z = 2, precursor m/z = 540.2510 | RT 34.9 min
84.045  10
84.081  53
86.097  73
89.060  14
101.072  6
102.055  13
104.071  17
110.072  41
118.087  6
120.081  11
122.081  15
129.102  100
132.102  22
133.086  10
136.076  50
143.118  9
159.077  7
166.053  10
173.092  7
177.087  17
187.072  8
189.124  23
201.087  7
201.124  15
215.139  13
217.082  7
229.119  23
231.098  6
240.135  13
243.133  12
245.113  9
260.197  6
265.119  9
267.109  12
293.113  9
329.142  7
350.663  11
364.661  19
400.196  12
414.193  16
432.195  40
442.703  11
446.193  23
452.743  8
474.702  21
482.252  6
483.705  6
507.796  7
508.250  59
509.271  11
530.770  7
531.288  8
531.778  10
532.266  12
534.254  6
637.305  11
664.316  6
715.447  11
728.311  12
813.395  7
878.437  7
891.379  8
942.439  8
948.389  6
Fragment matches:
84.045 → Imm-E-H2O
86.097 → Imm-L/I
102.055 → Imm-E
110.072 → Imm-H
132.102 → y1
136.076 → Imm-Y
189.124 → y2
267.109 → b2
329.142 → b5(2+)
364.661 → b6(2+)
446.193 → b7(2+)
474.702 → b8(2+)
508.250 → parent-CH4SO(2+)
664.316 → b6-CH4SO
728.311 → b6
813.395 → y7
878.437 → y8-CH4SO
891.379 → b7
942.439 → y8
What it could be:
1) HERSM[Oxidation]AYGL 99%
Chemical formula: C45H70N14O15S
Calculated monoisotopic mass: 1078.4866 Da
Error: +0.8 ppm
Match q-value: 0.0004
Protein: Hippocampus abundant transcript 1 protein (MFSD14A, Q96MC6)
Neutral mass: 1078.487 Da
Order not shown by the fragments: R3-M5

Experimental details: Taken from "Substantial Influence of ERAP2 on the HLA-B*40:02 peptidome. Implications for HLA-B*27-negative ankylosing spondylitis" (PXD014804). Sampled organism(s): Homo sapiens. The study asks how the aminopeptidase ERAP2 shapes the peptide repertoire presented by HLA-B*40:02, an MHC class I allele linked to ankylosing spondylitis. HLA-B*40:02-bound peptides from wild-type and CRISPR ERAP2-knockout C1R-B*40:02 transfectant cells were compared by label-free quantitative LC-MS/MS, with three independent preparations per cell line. Sample details: strain: HMy2.C1R transfected with HLA-B*40:02; material: B lymphoblastoid cells; extract: HLA class I-bound peptides (W6/32 immunoaffinity, acid elution). The peptides under study were measured in the absence of a protease digestion step. The peptide ions were fragmented by HCD; the mass spectrometer was Q Exactive.